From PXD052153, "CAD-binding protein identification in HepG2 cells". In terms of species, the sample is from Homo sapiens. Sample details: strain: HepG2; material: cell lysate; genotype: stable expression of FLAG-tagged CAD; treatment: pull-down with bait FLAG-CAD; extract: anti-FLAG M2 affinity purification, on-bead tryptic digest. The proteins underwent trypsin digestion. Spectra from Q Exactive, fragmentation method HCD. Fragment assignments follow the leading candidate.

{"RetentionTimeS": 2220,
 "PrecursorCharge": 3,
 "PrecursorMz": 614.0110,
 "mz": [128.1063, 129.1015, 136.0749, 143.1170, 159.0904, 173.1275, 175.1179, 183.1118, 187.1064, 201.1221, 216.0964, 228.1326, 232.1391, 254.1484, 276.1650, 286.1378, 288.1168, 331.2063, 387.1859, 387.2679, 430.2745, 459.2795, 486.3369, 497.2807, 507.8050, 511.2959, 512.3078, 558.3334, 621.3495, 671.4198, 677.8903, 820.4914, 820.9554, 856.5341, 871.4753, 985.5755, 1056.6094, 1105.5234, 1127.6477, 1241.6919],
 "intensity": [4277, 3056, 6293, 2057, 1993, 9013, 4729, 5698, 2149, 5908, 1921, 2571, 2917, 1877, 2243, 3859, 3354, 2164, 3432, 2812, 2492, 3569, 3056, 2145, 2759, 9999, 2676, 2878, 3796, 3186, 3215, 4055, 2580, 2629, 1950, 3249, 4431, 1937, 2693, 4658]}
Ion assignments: 175.1179 y1 | 232.1391 y2 | 331.2063 y3 | 430.2745 y4 | 558.3334 y5 | 671.4198 y6 | 856.5341 y7 | 985.5755 y8 | 1056.6094 y9 | 1127.6477 y10 | 1241.6919 y11 | 621.3495 y11 2+ | 677.8903 y12 2+ | 201.1221 b2 | 387.1859 b4 | 183.1118 b2-H2O | 254.1484 b3-H2O | 173.1275 a2 | 228.1326 int. IN | 286.1378 int. ADV | 288.1168 int. TAD
Leading candidate: VTADVINAAEK[Carbamidomethyl]LQVVGR [0.85] / anything else [0.15]
Modified residues: carbamidomethylation on K11
Calculated mass: 1839.0214 Da
Precursor error: -5.6 ppm
Matched intensity: 56%
Bonds covered: 14 of 16
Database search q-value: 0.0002
Source protein: D-3-phosphoglycerate dehydrogenase (PHGDH, O43175)
Measured neutral mass: 1839.011 Da